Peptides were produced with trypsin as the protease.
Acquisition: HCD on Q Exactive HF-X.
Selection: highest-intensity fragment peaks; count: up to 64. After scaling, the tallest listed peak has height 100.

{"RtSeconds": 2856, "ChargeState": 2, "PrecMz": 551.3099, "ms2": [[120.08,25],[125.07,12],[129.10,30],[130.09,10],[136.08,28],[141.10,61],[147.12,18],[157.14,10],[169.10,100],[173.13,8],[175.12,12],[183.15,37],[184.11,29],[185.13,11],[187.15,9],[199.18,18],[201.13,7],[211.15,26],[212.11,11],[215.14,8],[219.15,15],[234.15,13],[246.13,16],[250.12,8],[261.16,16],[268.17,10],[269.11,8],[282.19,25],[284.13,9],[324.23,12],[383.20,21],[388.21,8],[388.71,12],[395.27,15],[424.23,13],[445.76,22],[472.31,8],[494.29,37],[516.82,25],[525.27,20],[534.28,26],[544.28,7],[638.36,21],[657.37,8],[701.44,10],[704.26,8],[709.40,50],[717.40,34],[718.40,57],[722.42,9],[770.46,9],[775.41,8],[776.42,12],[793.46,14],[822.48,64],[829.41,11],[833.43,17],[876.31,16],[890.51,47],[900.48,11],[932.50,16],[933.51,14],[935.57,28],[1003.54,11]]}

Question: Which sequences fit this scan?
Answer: NPPADIFLSK
P(correct): 99%

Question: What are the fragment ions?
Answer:
| m/z | ion |
|---|---|
| 147.12 | y1 |
| 234.15 | y2 |
| 722.42 | y6 |
| 793.46 | y7 |
| 890.51 | y8 |
| 445.76 | y8 2+ |
| 494.29 | y9 2+ |
| 212.11 | b2 |
| 129.10 | y1-H2O |
| 130.09 | y1-NH3 |
| 184.11 | a2 |
| 120.08 | immonium F |

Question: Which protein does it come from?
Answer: histidine kinase (CNY62_09750, A0A1D2KP12, Brochothrix thermosphacta), residues 280 to 289 (not unique: other genes encoding it, 1).

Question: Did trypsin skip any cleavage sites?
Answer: Zero.

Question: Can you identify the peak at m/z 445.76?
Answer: The peak at m/z 445.76 is assigned to y8 2+, which represents the last 8 residues (PADIFLSK), charge 2+.

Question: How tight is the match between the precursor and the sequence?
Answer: The calculated m/z is 551.3006, so the error is +16.9 ppm.